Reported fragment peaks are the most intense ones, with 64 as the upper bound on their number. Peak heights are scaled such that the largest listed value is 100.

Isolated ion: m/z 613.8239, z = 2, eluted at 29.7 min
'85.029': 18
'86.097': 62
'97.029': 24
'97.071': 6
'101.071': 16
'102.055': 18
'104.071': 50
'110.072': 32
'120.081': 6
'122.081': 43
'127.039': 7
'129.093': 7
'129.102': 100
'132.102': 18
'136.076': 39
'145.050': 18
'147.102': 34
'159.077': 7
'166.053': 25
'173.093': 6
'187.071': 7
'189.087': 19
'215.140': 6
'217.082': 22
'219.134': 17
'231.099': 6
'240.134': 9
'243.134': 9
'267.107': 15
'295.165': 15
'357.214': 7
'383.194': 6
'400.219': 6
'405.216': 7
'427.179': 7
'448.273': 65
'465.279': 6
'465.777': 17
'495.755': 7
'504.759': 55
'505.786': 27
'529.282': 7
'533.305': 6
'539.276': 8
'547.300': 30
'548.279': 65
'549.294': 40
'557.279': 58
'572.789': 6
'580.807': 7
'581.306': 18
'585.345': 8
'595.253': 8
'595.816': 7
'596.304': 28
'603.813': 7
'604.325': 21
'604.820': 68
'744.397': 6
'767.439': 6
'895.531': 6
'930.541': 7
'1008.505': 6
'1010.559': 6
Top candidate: SEDKRKTYSL 0.98
Formula: C52H87N15O19
Monoisotopic mass: 1225.6303 Da
Precursor error: +2.4 ppm
Explained intensity: 40%
Bond coverage: 6 of 9
Ions assigned:
'85.029': 18 [n/a]
'86.097': 62 [imm L/I]
'97.029': 24 [n/a]
'97.071': 6 [n/a]
'101.071': 16 [n/a]
'102.055': 18 [imm E]
'104.071': 50 [n/a]
'110.072': 32 [n/a]
'120.081': 6 [n/a]
'122.081': 43 [n/a]
'127.039': 7 [n/a]
'129.093': 7 [n/a]
'129.102': 100 [n/a]
'132.102': 18 [y1]
'136.076': 39 [imm Y]
'145.050': 18 [n/a]
'147.102': 34 [n/a]
'159.077': 7 [n/a]
'166.053': 25 [n/a]
'173.093': 6 [n/a]
'187.071': 7 [n/a]
'189.087': 19 [a2]
'215.140': 6 [n/a]
'217.082': 22 [b2]
'219.134': 17 [y2]
'231.099': 6 [n/a]
'240.134': 9 [n/a]
'243.134': 9 [n/a]
'267.107': 15 [n/a]
'295.165': 15 [n/a]
'357.214': 7 [n/a]
'383.194': 6 [n/a]
'400.219': 6 [n/a]
'405.216': 7 [n/a]
'427.179': 7 [n/a]
'448.273': 65 [y7(2+)]
'465.279': 6 [n/a]
'465.777': 17 [n/a]
'495.755': 7 [b8-18(2+)]
'504.759': 55 [b8(2+)]
'505.786': 27 [y8(2+)]
'529.282': 7 [n/a]
'533.305': 6 [n/a]
'539.276': 8 [b9-18(2+)]
'547.300': 30 [n/a]
'548.279': 65 [b9(2+)]
'549.294': 40 [n/a]
'557.279': 58 [n/a]
'572.789': 6 [n/a]
'580.807': 7 [n/a]
'581.306': 18 [n/a]
'585.345': 8 [n/a]
'595.253': 8 [n/a]
'595.816': 7 [n/a]
'596.304': 28 [n/a]
'603.813': 7 [n/a]
'604.325': 21 [n/a]
'604.820': 68 [p-18(2+)]
'744.397': 6 [b6]
'767.439': 6 [y6]
'895.531': 6 [y7]
'930.541': 7 [n/a]
'1008.505': 6 [b8]
'1010.559': 6 [y8]

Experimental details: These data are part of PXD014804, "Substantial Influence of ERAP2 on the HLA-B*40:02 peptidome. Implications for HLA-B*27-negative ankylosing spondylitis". The sample derives from Homo sapiens. Was there a digestion step? No, the peptides were measured without protease treatment. Spectra were recorded on Q Exactive using HCD fragmentation.